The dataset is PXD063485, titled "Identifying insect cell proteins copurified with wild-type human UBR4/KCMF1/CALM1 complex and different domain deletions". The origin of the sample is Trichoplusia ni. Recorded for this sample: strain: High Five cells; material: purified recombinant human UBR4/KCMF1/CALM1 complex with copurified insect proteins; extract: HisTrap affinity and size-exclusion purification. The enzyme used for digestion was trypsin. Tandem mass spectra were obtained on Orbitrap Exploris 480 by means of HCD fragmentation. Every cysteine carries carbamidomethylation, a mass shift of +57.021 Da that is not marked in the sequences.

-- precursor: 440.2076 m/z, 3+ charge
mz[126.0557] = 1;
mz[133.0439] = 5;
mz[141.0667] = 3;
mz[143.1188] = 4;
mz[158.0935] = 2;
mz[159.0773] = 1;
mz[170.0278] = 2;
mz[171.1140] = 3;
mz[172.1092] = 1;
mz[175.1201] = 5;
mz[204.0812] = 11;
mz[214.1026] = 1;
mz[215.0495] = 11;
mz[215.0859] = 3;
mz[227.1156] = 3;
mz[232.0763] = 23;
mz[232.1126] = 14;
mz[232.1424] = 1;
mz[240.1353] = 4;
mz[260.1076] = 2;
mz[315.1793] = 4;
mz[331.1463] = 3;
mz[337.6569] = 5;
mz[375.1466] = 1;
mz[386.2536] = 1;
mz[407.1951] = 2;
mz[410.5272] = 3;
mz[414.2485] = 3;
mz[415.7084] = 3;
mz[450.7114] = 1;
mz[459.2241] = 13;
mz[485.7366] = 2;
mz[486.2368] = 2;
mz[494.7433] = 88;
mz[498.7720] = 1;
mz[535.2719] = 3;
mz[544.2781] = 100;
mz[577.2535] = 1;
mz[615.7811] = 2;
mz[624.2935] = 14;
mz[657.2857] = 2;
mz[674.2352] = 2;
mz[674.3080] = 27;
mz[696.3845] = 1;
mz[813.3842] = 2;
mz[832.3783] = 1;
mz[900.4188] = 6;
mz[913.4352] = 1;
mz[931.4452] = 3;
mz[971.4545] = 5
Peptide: ACVASRPGQCGR
Conf.: very strong
Mods: only the fixed ones; Calculated monoisotopic mass: 1317.6030 Da; Precursor error: -1.6 ppm; Explained intensity: 90%; Cleavages seen: 9 of 11; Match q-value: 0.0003; Measured neutral mass: 1317.601 Da
Interpreted peaks: imm C(cam) 133.0439 | int. AS-H2O 141.0667 | int. VA-CO 143.1188 | y1-NH3 158.0935 | int. AS 159.0773 | int. VA 171.1140 | y1 175.1201 | a2 204.0812 | b2 232.0763 | int. CV-CO 232.1126 | y2 232.1424 | int. CV 260.1076 | int. ASR 315.1793 | b3 331.1463 | y6^2 337.6569 | y3-NH3 375.1466 | y7-NH3^2 407.1951 | int. VASR 414.2485 | y7^2 415.7084 | y8-NH3^2 450.7114 | y8^2 459.2241 | y9-H2O^2 485.7366 | y9^2 494.7433 | y10-H2O^2 535.2719 | y10^2 544.2781 | y5 577.2535 | y11-NH3^2 615.7811 | y11^2 624.2935 | y6-NH3 657.2857 | y6 674.3080 | y7-NH3 813.3842 | y8-NH3 900.4188 | y9-NH3 971.4545